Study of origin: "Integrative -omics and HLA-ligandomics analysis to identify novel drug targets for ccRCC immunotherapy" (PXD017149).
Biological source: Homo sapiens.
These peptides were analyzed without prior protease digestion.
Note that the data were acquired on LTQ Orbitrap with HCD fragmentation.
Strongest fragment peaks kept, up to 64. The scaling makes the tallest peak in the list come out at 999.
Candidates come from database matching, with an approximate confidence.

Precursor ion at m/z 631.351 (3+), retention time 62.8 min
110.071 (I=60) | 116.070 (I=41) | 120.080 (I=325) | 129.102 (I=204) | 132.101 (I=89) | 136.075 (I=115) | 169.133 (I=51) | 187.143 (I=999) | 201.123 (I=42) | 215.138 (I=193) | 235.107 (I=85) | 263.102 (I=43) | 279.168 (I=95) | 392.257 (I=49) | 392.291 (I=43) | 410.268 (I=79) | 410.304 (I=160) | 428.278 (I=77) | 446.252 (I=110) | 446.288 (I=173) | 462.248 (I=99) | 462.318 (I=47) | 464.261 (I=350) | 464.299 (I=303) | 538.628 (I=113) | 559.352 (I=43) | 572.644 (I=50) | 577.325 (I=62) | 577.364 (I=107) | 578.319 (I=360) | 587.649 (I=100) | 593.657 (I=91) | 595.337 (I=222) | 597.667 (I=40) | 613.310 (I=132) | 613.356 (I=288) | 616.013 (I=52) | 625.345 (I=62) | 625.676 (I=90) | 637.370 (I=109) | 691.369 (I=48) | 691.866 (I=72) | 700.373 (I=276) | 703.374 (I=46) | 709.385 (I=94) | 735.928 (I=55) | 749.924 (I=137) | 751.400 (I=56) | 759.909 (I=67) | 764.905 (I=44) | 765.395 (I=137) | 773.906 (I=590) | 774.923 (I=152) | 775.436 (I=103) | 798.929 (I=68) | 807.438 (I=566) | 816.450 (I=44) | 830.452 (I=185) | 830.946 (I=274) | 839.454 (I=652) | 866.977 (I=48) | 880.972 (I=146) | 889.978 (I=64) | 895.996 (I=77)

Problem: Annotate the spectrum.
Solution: 132.101 is y1 | 279.168 is y2 | 839.454 is y13²⁺ | 895.996 is y14²⁺ | 597.667 is y14³⁺ | 215.138 is b2 | 637.370 is b10²⁺ | 749.924 is b12²⁺ | 807.438 is b13²⁺ | 880.972 is b14²⁺ | 709.385 is y11-H2O²⁺ | 830.452 is y13-H2O²⁺ | 830.946 is y13-NH3²⁺ | 798.929 is b13-NH3²⁺ | 187.143 is a2 | 625.345 is p-H2O³⁺ | 625.676 is p-NH3³⁺ | 235.107 is internal DF-CO | 263.102 is internal DF | 120.080 is immonium F

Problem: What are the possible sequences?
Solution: TIELRTFQRKPQDFL
Probability correct: 99%